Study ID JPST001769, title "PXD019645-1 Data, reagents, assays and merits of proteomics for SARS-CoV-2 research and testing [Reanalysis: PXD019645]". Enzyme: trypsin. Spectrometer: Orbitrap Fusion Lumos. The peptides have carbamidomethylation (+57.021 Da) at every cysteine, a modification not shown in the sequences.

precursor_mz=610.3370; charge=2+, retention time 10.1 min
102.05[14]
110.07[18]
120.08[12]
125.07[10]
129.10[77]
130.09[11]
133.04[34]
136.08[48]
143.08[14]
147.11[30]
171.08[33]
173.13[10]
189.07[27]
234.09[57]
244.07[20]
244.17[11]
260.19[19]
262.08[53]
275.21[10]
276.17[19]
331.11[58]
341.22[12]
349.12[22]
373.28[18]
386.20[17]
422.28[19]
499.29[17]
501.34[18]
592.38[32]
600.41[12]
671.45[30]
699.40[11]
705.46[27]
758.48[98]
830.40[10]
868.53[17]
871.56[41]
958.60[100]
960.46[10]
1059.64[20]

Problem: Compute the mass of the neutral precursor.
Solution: Evaluating 2 × (m/z − 1.00728) gives 1218.659 Da.

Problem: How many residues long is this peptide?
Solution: Its length is 11 residues.

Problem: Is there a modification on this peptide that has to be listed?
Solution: None to report.

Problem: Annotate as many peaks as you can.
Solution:
147.11,y1 +K
260.19,y2 +I
373.28,y3 +I
501.34,y4 +Q
600.41,y5 +V
671.45,y6 +A
758.48,y7 +S
871.56,y8 +L
958.60,y9 +S
1059.64,y10 +T
262.08,b2 +CT
349.12,b3 +S
129.10,y1-H2O
130.09,y1-NH3
244.07,b2-H2O
331.11,b3-H2O
133.04,a1
234.09,a2
341.22,internal VQI
386.20,internal SAVQ

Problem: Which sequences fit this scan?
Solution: CTSLSAVQIIK
How sure: 0.99
Next best: nothing close

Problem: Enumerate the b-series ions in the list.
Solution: b2 and b3.